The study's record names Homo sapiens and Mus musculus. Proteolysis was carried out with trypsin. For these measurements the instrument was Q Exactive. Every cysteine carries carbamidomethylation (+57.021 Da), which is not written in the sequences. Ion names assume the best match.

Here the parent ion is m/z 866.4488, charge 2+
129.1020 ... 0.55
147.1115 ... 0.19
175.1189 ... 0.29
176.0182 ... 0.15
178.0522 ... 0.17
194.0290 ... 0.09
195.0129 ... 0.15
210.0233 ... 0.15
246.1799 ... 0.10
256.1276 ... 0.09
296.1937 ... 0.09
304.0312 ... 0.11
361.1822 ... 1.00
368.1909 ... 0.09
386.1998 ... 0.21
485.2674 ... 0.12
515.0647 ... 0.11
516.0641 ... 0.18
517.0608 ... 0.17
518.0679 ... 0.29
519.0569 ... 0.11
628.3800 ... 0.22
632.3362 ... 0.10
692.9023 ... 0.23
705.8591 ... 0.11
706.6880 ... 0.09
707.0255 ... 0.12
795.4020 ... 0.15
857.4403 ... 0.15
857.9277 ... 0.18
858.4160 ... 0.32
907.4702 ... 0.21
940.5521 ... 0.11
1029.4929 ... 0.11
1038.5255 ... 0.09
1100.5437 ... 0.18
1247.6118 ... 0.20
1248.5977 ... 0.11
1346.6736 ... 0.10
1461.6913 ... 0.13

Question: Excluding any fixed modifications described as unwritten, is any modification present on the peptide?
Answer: No.

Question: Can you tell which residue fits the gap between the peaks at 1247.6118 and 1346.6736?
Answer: Taking the difference yields 99.0618, in agreement with valine (V), residue mass 99.0684.

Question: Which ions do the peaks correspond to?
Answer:
y1	147.1115
y2	246.1799
y8	858.4160
y10	1100.5437
y11	1247.6118
y12	1346.6736
y13	1461.6913
y14^2+	795.4020
b4	386.1998
b5	485.2674
b6	632.3362
y1-H2O	129.1020
b4-H2O	368.1909
precursor-H2O^2+	857.4403
precursor-NH3^2+	857.9277
internal-VFN	361.1822

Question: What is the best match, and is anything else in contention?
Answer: AAKDVFNKGYGFGMVK, 99%

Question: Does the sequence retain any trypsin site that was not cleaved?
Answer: Missed sites: 2, after K3 and K8.

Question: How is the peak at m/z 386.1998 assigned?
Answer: m/z 386.1998 represents b4, namely the first 4 residues (AAKD), charge 1+.